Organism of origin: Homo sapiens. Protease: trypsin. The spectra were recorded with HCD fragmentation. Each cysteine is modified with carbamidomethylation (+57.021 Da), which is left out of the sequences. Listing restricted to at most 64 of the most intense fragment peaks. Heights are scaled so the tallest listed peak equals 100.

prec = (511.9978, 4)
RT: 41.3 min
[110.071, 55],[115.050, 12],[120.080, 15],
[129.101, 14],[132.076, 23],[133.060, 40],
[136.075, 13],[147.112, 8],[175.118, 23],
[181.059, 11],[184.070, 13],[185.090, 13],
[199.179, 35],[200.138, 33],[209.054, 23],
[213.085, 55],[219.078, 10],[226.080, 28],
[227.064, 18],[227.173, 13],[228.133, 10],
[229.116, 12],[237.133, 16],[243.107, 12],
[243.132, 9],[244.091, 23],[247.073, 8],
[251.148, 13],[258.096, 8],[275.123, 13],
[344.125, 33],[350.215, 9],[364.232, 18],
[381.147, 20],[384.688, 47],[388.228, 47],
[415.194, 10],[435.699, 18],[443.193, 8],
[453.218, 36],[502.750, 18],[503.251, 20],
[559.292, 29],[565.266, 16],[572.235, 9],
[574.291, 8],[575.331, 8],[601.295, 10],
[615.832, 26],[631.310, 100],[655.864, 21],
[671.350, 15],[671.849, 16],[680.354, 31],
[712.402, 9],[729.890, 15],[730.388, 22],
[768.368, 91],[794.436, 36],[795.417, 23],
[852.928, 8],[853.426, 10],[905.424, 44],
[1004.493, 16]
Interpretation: N[Deamidated]QPDMVELLVHHGADVNR, toss-up, 55%; NQ[Deamidated]PDMVELLVHHGADVNR, toss-up, 45%
The site of the modification is ambiguous.
Source protein: Ankyrin repeat and SOCS box protein 6 (ASB6, Q9NWX5) | Neutral mass: 2043.962 Da
Identified fragments, taking the likeliest candidate: y1 +R at 175.118, y3 +VN at 388.228, y4 +D at 503.251, y5 +A at 574.291, y6 +G at 631.310, y7 +H at 768.368, y7 2+ at 384.688, y8 +H at 905.424, y8 2+ at 453.218, y9 +V at 1004.493, y9 2+ at 502.750, y10 2+ +L at 559.292, y11 2+ +L at 615.832, y12 2+ +E at 680.354, y13 2+ +V at 729.890, y15 2+ +DM at 852.928, y16 3+ +P at 601.295, b2 +N[Deamidated]Q at 244.091, y12-H2O 2+ at 671.350, b2-H2O at 226.080, b2-NH3 at 227.064, internal-PD-CO at 185.090, internal-LL-CO at 199.179, internal-PD at 213.085, internal-DM-CO at 219.078, internal-LL at 227.173, internal-VE at 229.116, internal-VH at 237.133, internal-EL at 243.132, internal-DM at 247.073, internal-HH at 275.123, internal-PDM at 344.125, internal-LVH at 350.215, internal-HGAD at 381.147, internal-PDMV at 443.193, internal-PDMVE at 572.235, immonium H at 110.071, y12-H2O 2+ M+1 at 671.849, y13 2+ M+1 at 730.388, y15 2+ M+1 at 853.426